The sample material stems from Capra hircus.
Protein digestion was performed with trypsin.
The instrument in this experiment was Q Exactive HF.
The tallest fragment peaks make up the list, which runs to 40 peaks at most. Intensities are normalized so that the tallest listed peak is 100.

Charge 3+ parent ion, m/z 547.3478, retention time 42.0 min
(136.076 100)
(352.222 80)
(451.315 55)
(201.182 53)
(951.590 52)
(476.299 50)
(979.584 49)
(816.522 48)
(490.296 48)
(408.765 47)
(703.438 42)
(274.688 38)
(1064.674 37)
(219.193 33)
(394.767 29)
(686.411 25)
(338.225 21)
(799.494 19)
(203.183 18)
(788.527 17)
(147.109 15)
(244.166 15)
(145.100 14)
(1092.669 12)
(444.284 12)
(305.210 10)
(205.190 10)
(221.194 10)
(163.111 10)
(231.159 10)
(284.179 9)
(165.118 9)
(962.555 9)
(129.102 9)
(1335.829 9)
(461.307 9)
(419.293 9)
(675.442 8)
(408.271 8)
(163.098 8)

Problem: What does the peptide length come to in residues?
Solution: Number of residues: 8.

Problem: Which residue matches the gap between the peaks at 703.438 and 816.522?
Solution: The gap equals 113.084 and corresponds to leucine or isoleucine (L/I), which has a residue mass of 113.084.

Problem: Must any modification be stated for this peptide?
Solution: Yes, specifically an iTRAQ 8-plex tag on the N-terminus and an iTRAQ 8-plex tag on K8.

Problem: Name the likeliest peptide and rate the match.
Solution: [iTRAQ8plex]-RLELYLPK[iTRAQ8plex], 99%

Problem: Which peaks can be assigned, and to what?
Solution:
451.315 → y1+ +K[iTRAQ8plex]
274.688 → y2++ +P
461.307 → b1+ +[iTRAQ8plex]-R
231.159 → b1++
703.438 → b3+ +LE
352.222 → b3++
816.522 → b4+ +L
408.765 → b4++
979.584 → b5+ +Y
490.296 → b5++
1092.669 → b6+ +L
686.411 → b3-NH3+
799.494 → b4-NH3+
962.555 → b5-NH3+
675.442 → a3+
788.527 → a4+
951.590 → a5+
1064.674 → a6+
136.076 → imm Y
305.210 → intact tag

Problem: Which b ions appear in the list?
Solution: b1, b3, b4, b5 and b6.

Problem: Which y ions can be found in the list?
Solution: y1 and y2.

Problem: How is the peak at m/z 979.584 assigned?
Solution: Ion b5+ is the peak at m/z 979.584: the first 5 residues (RLELY), charge 1+.